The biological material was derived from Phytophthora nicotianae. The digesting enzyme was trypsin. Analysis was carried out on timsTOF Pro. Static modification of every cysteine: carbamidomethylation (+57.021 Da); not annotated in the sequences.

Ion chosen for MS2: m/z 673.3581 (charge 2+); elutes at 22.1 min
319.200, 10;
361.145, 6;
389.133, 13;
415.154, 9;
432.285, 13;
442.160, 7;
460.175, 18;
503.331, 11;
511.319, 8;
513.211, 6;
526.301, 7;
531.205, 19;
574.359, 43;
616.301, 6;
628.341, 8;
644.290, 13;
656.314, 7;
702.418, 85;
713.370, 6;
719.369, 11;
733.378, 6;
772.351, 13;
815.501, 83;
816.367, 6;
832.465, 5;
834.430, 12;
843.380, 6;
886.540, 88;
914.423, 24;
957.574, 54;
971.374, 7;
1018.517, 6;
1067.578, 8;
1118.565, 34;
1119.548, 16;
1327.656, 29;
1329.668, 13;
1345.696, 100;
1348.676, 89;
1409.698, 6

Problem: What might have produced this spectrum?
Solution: SGDEAALQAAIATK (near certain)

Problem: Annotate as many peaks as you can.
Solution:
319.200 → y3+ +ATK
432.285 → y4+ +I
574.359 → y6+ +AA
702.418 → y7+ +Q
815.501 → y8+ +L
886.540 → y9+ +A
957.574 → y10+ +A
389.133 → b4+
460.175 → b5+ +A
531.205 → b6+ +A
644.290 → b7+ +L
772.351 → b8+ +Q
843.380 → b9+ +A
914.423 → b10+ +A
442.160 → b5-H2O+
616.301 → a7+
1345.696 → precursor+